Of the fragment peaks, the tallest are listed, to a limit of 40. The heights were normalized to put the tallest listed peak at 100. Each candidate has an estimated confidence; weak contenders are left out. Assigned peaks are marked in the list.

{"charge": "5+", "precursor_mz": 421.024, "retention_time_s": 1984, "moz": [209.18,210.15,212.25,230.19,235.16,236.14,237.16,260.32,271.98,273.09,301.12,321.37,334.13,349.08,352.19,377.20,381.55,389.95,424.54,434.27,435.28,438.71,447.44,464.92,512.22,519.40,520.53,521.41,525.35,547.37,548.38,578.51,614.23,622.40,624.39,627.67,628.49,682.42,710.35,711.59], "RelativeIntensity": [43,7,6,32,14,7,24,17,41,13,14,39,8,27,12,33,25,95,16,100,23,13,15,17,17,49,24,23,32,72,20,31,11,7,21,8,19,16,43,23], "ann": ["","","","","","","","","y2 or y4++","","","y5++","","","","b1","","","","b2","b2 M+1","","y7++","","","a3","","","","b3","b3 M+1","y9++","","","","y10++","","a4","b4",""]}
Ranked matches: {"(tmt)-FGLYHVDFDHVNRPR": 0.99}
Monoisotopic mass: 2100.0856 Da; Backbone bonds with an ion: 8 of 14; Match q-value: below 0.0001; Protein's organism: Mus musculus

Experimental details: The sample was sourced from Mus musculus. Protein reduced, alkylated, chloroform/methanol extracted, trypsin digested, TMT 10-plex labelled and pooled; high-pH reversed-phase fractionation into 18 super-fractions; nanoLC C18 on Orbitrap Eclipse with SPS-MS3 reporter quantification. Digestion of the proteins employed trypsin. Mass spectrometer used: Orbitrap Eclipse. The fragment scans are low resolution (about ±0.5 m/z).